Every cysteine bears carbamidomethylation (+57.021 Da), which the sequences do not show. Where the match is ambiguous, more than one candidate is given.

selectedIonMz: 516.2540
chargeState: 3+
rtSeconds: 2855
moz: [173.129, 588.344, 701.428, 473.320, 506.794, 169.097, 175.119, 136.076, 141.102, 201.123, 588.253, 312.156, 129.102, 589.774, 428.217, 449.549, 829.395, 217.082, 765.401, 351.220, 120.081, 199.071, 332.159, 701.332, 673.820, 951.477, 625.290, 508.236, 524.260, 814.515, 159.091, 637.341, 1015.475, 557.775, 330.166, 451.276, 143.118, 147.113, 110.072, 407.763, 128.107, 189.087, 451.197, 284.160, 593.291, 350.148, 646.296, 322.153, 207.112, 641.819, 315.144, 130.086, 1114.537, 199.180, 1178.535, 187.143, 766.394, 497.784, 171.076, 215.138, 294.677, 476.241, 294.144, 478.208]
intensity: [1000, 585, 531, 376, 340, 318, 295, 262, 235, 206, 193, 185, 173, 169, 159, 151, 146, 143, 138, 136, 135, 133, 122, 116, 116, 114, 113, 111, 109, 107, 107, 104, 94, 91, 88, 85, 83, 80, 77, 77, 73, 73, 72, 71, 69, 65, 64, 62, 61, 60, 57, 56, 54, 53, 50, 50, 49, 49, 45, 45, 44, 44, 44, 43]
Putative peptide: TVPAYWQIHM[Oxidation]ER, very high, 99%
Observed mass: 1545.740 Da
Annotation:
H immonium	110.07
Y immonium	136.08
W immonium	159.09
a2	173.13
y1	175.12
b2	201.12
int PAY	332.16
y10+++	449.55
y3	451.20
y7-CH4SO++	476.24
int YWQ	478.21
y7++	508.24
y4-CH4SO	524.26
y8-CH4SO++	557.78
y4	588.25
y8++	589.77
y9-CH4SO++	593.29
y9++	625.29
y5-CH4SO	637.34
y10-CH4SO++	641.82
int PAYWQ	646.30
y10++	673.82
y5	701.33
y6-CH4SO	765.40
y6	829.40
y7-CH4SO	951.48
y7	1015.48
y8-CH4SO	1114.54
y8	1178.54

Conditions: The sample originates from Homo sapiens. Sample details: material: lung tissue; clinical group: lung adenocarcinoma tumor; method: nanoLC-MS/MS, Q Exactive Plus, data-dependent, label-free. Ion dissociation was performed by HCD.